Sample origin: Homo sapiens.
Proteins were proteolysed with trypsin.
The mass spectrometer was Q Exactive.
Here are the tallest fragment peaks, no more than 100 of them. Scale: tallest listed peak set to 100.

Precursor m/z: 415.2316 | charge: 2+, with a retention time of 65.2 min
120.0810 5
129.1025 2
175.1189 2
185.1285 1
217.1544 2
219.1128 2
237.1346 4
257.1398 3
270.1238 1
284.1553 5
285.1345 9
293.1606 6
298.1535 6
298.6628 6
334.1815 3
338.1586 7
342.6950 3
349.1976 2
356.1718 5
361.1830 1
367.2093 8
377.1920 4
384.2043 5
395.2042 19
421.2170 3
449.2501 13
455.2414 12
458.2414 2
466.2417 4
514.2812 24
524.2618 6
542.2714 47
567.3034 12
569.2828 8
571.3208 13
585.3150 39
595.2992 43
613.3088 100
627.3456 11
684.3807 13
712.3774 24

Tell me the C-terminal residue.
Residue: valine (V).

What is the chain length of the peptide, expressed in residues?
The peptide has 8 residues.

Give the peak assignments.
mz,ion
217.1544,y2+ +VV
395.2042,b4+
542.2714,b5+ +F
613.3088,b6+ +A
712.3774,b7+ +V
377.1920,b4-H2O+
524.2618,b5-H2O+
595.2992,b6-H2O+
298.1535,b6-H2O++
367.2093,a4+
585.3150,a6+
684.3807,a7+
219.1128,FA internal
237.1346,VH internal
257.1398,HF-CO internal
285.1345,HF internal
356.1718,HFA internal
384.2043,VHF internal
455.2414,VHFA internal
120.0810,F immonium

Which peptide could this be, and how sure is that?
GTVHFAVV
Probability: 95%
Close rivals: none found